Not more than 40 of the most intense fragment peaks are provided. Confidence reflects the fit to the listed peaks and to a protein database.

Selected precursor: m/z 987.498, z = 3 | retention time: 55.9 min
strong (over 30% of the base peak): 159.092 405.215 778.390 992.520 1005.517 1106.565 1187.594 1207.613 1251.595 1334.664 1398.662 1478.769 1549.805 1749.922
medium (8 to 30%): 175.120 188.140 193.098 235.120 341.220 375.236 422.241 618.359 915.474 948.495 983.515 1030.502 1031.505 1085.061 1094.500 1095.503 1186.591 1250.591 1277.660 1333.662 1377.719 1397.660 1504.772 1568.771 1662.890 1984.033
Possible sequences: {"GYWGTNLGQPHSLATK(+42.01)TTGK(+42.01)C(+57.02)GSVTVR": "good"}
Formula: C128H202N38O41S
Monoisotopic mass: 2959.4610 Da
Explained intensity: 62%
Cleavages seen: 16 of 26
Protein match: Small ribosomal subunit protein uS5 (RPS2, P25443)
Protein positions: 142-168
Protein's organism: Saccharomyces cerevisiae
Ions assigned: y1 +R 175.120; y3 +TV 375.236; y6 +GSV 618.359; y7 +C(+57.02) 778.390; y8 +K(+42.01) 948.495; y9 +G 1005.517; y10 +T 1106.565; y11 +T 1207.613; y12 +K(+42.01) 1377.719; y13 +T 1478.769; y14 +A 1549.805; y15 +L 1662.890; y16 +S 1749.922; y18 +PH 1984.033; y18^2 992.520; y20^2 +GQ 1085.061; y24^2 1277.660; y18-18^2 983.515; a2 193.098; int. PH 235.120; imm. W 159.092

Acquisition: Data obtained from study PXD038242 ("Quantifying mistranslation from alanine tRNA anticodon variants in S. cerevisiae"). Sample from Saccharomyces cerevisiae. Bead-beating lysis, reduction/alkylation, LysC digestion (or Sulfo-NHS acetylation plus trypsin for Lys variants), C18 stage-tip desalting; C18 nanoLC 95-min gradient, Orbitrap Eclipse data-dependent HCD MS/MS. Conditions of this sample: material: cells; medium: medium lacking leucine and uracil. Proteins were proteolysed with trypsin. Note that the data were acquired on Orbitrap Eclipse with HCD fragmentation.